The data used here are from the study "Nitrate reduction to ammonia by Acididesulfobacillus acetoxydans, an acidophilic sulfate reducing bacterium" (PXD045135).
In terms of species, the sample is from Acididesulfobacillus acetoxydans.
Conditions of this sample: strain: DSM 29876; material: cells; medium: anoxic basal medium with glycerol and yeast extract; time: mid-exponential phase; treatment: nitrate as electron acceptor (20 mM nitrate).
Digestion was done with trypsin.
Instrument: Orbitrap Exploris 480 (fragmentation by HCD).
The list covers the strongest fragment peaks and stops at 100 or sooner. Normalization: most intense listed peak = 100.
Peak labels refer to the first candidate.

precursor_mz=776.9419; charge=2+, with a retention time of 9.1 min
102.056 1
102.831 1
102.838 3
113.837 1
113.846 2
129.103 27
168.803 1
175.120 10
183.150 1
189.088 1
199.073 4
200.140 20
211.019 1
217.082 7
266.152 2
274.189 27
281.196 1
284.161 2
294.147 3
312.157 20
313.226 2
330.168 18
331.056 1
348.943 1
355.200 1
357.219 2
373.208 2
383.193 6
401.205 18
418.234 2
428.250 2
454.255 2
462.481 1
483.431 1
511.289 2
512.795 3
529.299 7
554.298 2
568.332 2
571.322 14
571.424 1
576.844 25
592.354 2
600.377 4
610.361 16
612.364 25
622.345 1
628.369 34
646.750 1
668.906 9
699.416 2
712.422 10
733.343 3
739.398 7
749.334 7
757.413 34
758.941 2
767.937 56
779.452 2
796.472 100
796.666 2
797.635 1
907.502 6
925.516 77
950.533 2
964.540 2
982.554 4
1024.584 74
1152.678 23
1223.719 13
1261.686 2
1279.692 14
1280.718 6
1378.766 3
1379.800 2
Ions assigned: y1 +R = 175.120; y2 +V = 274.189; y5 +PAE = 571.322; y6 +K = 699.416; y7 +P = 796.472; y8 +E = 925.516; y9 +V = 1024.584; y9^2+ = 512.795; y10 +K = 1152.678; y10^2+ = 576.844; y11 +A = 1223.719; y11^2+ = 612.364; y12^2+ +I = 668.906; y13^2+ +S = 712.422; b2 +ES = 217.082; b3 +I = 330.168; b4 +A = 401.205; b5 +K = 529.299; b6 +V = 628.369; b7 +E = 757.413; b9 +PK = 982.554; b12 +PAE = 1279.692; b13 +V = 1378.766; y5-NH3 = 554.298; y7-NH3 = 779.452; y8-H2O = 907.502; y8-H2O^2+ = 454.255; y10-NH3^2+ = 568.332; b2-H2O = 199.073; b3-H2O = 312.157; b4-H2O = 383.193; b5-H2O = 511.289; b6-H2O = 610.361; b7-H2O = 739.398; b12-H2O = 1261.686; a1 = 102.056; a2 = 189.088; a4 = 373.208; a6 = 600.377; precursor-H2O^2+ = 767.937; internal AK = 200.140; internal IAK = 313.226; internal EPK = 355.200; internal AKVE = 428.250
Putative peptide: ESIAKVEPKPAEVR
Confidence in the match: 99%
Molecular formula: C68H117N19O22
Calculated monoisotopic mass: 1551.8621 Da
Error: +4.6 ppm
Explained intensity: 89%
Organism: Acididesulfobacillus acetoxydans